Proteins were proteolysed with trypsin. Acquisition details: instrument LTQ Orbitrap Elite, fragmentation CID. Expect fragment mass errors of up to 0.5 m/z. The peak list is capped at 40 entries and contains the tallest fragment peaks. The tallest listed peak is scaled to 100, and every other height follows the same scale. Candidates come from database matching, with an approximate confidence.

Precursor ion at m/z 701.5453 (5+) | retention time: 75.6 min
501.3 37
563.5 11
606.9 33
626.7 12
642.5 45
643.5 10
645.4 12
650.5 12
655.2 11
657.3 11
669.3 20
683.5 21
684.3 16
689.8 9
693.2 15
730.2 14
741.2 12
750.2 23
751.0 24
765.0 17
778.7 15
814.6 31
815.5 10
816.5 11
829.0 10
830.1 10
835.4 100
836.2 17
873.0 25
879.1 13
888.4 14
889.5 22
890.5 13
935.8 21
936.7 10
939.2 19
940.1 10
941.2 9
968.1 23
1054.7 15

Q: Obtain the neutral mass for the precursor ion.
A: Neutral mass = 5 × (m/z − 1.00728) = 3502.690 Da.

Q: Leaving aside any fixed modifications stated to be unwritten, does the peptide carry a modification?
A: No, nothing to report.

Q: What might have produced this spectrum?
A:
  DRPEQDFLGIEVHSPGVGACLASAHEEGLSNLR 99%

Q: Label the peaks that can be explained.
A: y10^2 = 563.5 | y11^2 = 606.9 | y16^2 = 814.6 | y23^3 = 778.7 | y25^3 = 835.4 | y26^3 = 873.0 | b7 = 888.4 | b8^2 = 501.3 | b16^2 = 889.5 | b17^2 = 939.2 | y12^2 or y6-NH3 = 642.5 | b6 or b21^3 = 741.2 | b20^2 or y9 = 1054.7